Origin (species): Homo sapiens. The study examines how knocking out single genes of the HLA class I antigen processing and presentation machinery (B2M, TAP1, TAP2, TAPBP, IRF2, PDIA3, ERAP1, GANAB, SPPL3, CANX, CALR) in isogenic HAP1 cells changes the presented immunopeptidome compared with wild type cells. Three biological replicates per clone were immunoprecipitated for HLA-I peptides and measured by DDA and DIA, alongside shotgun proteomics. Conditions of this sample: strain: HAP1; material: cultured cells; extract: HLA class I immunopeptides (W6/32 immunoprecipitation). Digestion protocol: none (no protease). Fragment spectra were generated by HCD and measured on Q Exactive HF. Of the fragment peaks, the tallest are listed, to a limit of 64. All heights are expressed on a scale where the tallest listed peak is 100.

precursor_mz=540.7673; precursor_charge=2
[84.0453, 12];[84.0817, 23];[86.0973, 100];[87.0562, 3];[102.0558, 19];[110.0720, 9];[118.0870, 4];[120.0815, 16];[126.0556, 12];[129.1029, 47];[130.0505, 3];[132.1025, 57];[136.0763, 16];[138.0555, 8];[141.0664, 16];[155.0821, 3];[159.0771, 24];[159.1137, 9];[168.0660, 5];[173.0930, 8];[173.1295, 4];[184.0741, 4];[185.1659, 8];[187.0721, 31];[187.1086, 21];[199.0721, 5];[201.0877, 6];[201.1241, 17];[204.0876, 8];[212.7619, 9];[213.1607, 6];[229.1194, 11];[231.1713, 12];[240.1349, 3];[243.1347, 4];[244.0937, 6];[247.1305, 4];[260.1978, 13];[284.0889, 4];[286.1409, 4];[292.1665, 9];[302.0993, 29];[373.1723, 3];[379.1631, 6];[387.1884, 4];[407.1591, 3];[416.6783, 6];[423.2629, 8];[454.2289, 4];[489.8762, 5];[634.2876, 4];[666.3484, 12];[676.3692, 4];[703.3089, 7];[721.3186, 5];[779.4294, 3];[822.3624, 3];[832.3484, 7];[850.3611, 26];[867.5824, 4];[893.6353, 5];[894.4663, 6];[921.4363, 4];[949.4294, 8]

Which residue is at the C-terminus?
Leucine or isoleucine, symbol L/I.

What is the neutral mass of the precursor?
1079.520 Da; that is (m/z − 1.00728) times 2.

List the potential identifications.
KEDGFGSEVI, near certain

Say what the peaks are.
* 86.10 = imm L/I
* 132.10 = y1
* 302.10 = int EDG
* 850.36 = b8
* 84.08 = imm K-NH3
* 102.06 = imm E
* 120.08 = imm F
* 84.05 = imm E-H2O
* 231.17 = y2
* 949.43 = b9
* 703.31 = b7-H2O
* 832.35 = b8-H2O
* 213.16 = y2-H2O
* 416.68 = b8-H2O^2+
* 721.32 = b7
* 634.29 = b6
* 284.09 = int EDG-H2O
* 921.44 = a9
* 822.36 = a8
* 240.13 = b2-H2O
* 373.17 = b3

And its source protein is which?
Zinc finger protein 711 (ZNF711, Q9Y462), residues 235 to 244.

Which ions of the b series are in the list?
b3, b6, b7, b8 and b9.

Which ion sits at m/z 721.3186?
That peak, m/z 721.3186, is b7: the first 7 residues (KEDGFGS), charge 1+.

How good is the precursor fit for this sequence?
The mass error is +6.0 ppm, as the calculated m/z is 540.7640.